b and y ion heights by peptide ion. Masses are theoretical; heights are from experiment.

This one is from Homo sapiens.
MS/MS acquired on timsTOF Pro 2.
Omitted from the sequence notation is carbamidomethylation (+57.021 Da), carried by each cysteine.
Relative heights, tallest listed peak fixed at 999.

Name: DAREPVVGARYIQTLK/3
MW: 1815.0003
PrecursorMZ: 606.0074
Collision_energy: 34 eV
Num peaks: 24
260.20 663 y(2)
343.17 442 b(3)
361.24 383 y(3)
383.23 349 y(6)++
384.21 463 b(7)++
472.22 438 b(4)
489.30 434 y(4)
525.31 425 y(9)++
526.29 553 b(10)++
569.27 485 b(5)
574.84 523 y(10)++
602.39 276 y(5)
607.82 676 b(11)++
624.38 357 y(11)++
664.36 574 b(12)++
668.34 374 b(6)
672.90 421 y(12)++
728.39 417 b(13)++
765.45 404 y(6)
767.40 527 b(7)
778.91 999 b(14)++
835.45 383 b(15)++
992.59 174 y(8)
1148.68 336 y(10)

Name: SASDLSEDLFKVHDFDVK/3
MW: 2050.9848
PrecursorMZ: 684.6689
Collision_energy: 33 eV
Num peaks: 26
246.18 444 y(2)
361.14 252 b(4)
474.22 326 b(5)
508.28 461 y(4)
567.80 481 y(9)++
597.29 369 b(11)++
623.30 206 y(5)
624.34 300 y(10)++
681.86 189 y(11)++
746.38 366 y(12)++
760.36 484 y(6)
789.89 999 y(13)++
846.40 332 b(15)++
846.44 318 y(14)++
859.43 258 y(7)
903.91 252 b(16)++
903.95 773 y(15)++
947.47 389 y(16)++
982.98 298 y(17)++
987.53 152 y(8)
1065.47 172 b(10)
1134.59 329 y(9)
1193.57 54 b(11)
1247.68 37 y(10)
1362.71 137 y(11)
1491.75 177 y(12)

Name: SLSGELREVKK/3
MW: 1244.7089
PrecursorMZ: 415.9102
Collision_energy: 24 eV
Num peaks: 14
275.21 277 y(2)
288.16 256 b(3)
386.76 532 y(6)++
479.79 518 y(8)++
486.26 256 b(9)++
503.32 262 y(4)
523.30 999 y(9)++
550.31 282 b(10)++
579.85 410 y(10)++
659.42 187 y(5)
743.40 247 b(7)
772.50 152 y(6)
901.55 178 y(7)
1045.60 274 y(9)

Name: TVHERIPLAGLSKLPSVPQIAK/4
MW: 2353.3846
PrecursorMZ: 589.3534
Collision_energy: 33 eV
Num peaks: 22
417.24 516 b(7)++
420.25 994 y(8)++
459.29 377 y(4)
509.30 999 b(9)++
537.81 266 b(10)++
556.35 955 y(5)
594.35 588 b(11)++
637.86 560 b(12)++
655.41 633 y(6)
701.91 638 b(13)++
736.41 427 b(6)
742.45 539 y(7)
758.45 616 b(14)++
761.47 294 y(15)++
810.00 405 y(16)++
839.50 605 y(8)
946.55 483 b(8)
952.58 527 y(9)
1012.59 500 b(19)++
1074.61 150 b(10)
1167.71 144 y(11)
1274.72 178 b(12)

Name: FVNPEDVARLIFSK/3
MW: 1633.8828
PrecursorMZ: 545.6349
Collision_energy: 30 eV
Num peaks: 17
234.14 771 y(2)
361.19 371 b(3)
381.21 906 y(3)
494.30 970 y(4)
524.81 706 y(9)++
571.30 735 b(10)++
589.33 963 y(10)++
607.38 528 y(5)
637.86 992 y(11)++
694.88 920 y(12)++
744.41 771 y(13)++
744.90 999 b(13)++
801.38 171 b(7)
834.52 214 y(7)
933.59 350 y(8)
1048.61 514 y(9)
1177.66 657 y(10)

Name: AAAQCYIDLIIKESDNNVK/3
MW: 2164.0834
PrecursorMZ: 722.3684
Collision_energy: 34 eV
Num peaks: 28
360.22 281 y(3)
467.24 154 y(8)++
474.27 220 y(4)
502.21 405 b(5)
523.78 382 y(9)++
580.32 409 y(10)++
589.29 251 y(5)
636.86 444 y(11)++
665.27 370 b(6)
676.33 316 y(6)
694.38 548 y(12)++
750.92 417 y(13)++
778.36 42 b(7)
805.37 208 y(7)
832.45 548 y(14)++
846.42 174 b(15)++
912.46 999 y(15)++
933.46 201 y(8)
960.46 201 b(17)++
976.49 667 y(16)++
1006.47 301 b(9)
1012.01 332 y(17)++
1046.55 316 y(9)
1047.53 351 y(18)++
1119.55 336 b(10)
1159.63 231 y(10)
1232.63 266 b(11)
1387.74 162 y(12)

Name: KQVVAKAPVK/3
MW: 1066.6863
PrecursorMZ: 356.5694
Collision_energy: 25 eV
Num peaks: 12
257.16 78 b(2)
343.23 503 y(3)
406.27 758 y(8)++
414.27 758 y(4)
455.30 567 b(4)
461.30 673 b(9)++
470.30 999 y(9)++
526.33 559 b(5)
542.37 822 y(5)
613.40 539 y(6)
654.43 694 b(6)
712.47 716 y(7)

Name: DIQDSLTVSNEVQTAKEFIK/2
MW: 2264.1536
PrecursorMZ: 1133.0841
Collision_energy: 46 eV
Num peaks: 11
357.18 990 b(3)
536.31 541 y(4)
664.40 632 y(5)
672.32 568 b(6)
773.37 586 b(7)
836.49 999 y(7)
872.44 513 b(8)
959.47 623 b(9)
1192.66 632 y(10)
1301.62 660 b(12)
1393.73 669 y(12)

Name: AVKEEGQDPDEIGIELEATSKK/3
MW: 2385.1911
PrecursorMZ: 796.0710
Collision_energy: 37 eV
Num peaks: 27
428.25 376 b(4)
453.25 642 y(8)++
463.29 999 y(4)
534.32 58 y(5)
538.30 720 y(10)++
557.29 525 b(5)
599.76 726 b(11)++
656.31 525 b(12)++
659.37 908 y(12)++
663.37 260 y(6)
684.82 629 b(13)++
742.37 331 b(7)
765.41 986 y(14)++
776.45 882 y(7)
857.40 578 b(8)
886.95 519 y(16)++
905.49 824 y(8)
915.46 739 y(17)++
1018.58 363 y(9)
1044.50 876 y(19)++
1069.48 616 b(10)
1075.60 487 y(10)
1108.55 739 y(20)++
1188.68 344 y(11)
1198.52 506 b(11)
1311.61 234 b(12)
1368.63 383 b(13)